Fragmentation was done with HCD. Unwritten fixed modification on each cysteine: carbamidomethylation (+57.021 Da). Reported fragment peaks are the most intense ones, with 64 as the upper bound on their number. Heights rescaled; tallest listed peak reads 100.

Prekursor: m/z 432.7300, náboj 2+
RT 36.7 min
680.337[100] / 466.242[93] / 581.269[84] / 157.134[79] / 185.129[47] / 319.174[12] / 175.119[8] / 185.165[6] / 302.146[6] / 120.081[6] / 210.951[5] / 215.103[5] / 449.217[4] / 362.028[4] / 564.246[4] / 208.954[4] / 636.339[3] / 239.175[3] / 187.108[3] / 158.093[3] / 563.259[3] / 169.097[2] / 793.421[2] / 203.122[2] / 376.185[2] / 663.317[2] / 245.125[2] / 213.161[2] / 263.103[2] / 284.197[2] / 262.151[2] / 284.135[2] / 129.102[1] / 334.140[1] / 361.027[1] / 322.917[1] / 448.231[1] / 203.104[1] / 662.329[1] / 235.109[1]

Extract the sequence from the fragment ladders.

Precursor at m/z 432.7300 and 2+, hence neutral mass 863.445 Da.

y-ion ladder, read starting at the C-terminus, from H2O plus a proton (19.018):
y1 175.119: +156.101 = R
y2 262.151: +87.032 = S
y3 319.174: +57.023 = G
y4 466.242: +147.068 = F
y5 581.269: +115.027 = D
y6 680.337: +99.068 = V
y7 793.421: +113.084 = L/I
Last y ion to whole peptide (MH+): 71.03 = A

b ladder, read from the N-terminal end, beginning with a proton (1.007):
b2 185.129: +184.122 = a gap (could be A + L/I, in either order)
b3 284.197: +99.068 = V

Calculated mass 863.450 Da; matched peptide ALVDFGSR. The mass differences alone cannot distinguish L from I.

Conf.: high, 90%
Ion assignments:
175.12 → y1
262.15 → y2
319.17 → y3
466.24 → y4
581.27 → y5
680.34 → y6
793.42 → y7
185.13 → b2
284.20 → b3
158.09 → y1-NH3
245.13 → y2-NH3
302.15 → y3-NH3
448.23 → y4-H2O
449.22 → y4-NH3
563.26 → y5-H2O
564.25 → y5-NH3
662.33 → y6-H2O
663.32 → y6-NH3
157.13 → a2
185.17 → int(LV-CO)
187.11 → int(VD-CO)
213.16 → int(LV)
215.10 → int(VD)
235.11 → int(DF-CO)
263.10 → int(DF)
120.08 → F immonium